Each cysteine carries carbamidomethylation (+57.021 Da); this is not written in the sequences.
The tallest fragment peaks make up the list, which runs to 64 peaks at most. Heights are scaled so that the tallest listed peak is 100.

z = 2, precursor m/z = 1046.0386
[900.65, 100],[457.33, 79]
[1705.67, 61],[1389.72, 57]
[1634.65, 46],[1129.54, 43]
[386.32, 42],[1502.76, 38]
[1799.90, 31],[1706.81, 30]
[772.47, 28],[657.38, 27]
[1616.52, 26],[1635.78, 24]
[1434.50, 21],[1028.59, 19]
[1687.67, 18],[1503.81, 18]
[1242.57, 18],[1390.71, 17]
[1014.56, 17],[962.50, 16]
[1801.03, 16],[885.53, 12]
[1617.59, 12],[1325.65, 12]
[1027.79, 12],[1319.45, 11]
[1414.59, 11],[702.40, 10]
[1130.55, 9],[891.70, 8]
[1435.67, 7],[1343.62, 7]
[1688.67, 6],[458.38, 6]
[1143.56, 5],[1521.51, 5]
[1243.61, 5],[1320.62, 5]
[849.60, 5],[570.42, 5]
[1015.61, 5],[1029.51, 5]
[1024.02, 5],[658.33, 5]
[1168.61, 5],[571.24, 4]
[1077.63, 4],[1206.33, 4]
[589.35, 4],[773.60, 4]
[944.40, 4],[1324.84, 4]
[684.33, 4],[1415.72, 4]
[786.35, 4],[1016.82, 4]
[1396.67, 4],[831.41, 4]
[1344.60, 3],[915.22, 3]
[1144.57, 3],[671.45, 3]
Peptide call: YQPSIIFIDEIDSIAPNR
How sure: 0.99
Alternatives: none found
Formula: C95H147N23O30
Share of listed intensity explained: 82%
Cleavages seen: 12 of 17
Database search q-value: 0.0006
Neutral mass: 2090.063 Da
Stretches of unproven order: Y1-Q2, P3-I5, P16-R18
Assignments:
mz,ion
386.32,y3
457.33,y4
570.42,y5
589.35,b5
657.38,y6
658.33,y6 M+1
684.33,b6-H2O
702.40,b6
772.47,y7
773.60,y7 M+1
831.41,b7-H2O
849.60,b7
885.53,y8
891.70,y16-H2O^2+
900.65,y16^2+
944.40,b8-H2O
962.50,b8
1014.56,y9
1015.61,y9 M+1
1077.63,b9
1129.54,y10
1130.55,y10 M+1
1242.57,y11
1243.61,y11 M+1
1319.45,b11
1320.62,b11 M+1
1389.72,y12
1390.71,y12 M+1
1434.50,b12
1435.67,b12 M+1
1502.76,y13
1634.65,b14
1635.78,b14 M+1
1687.67,b15-H2O
1688.67,b15-H2O M+1
1705.67,b15
1706.81,b15 M+1
1799.90,y16
1801.03,y16 M+1

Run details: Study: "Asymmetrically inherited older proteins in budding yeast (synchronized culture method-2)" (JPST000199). The analysed material came from Saccharomyces cerevisiae. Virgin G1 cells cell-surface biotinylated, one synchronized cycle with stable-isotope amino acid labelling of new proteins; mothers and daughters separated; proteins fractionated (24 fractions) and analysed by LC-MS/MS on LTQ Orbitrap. Conditions of this sample: run type: fraction series; material: mother cells; time: one synchronized cell cycle from virgin G1 cells; fraction: 3. Proteins were cut into peptides with trypsin. Measurements were performed with LTQ Orbitrap as the instrument. Fragments were measured at unit resolution, so match them within 0.5 m/z.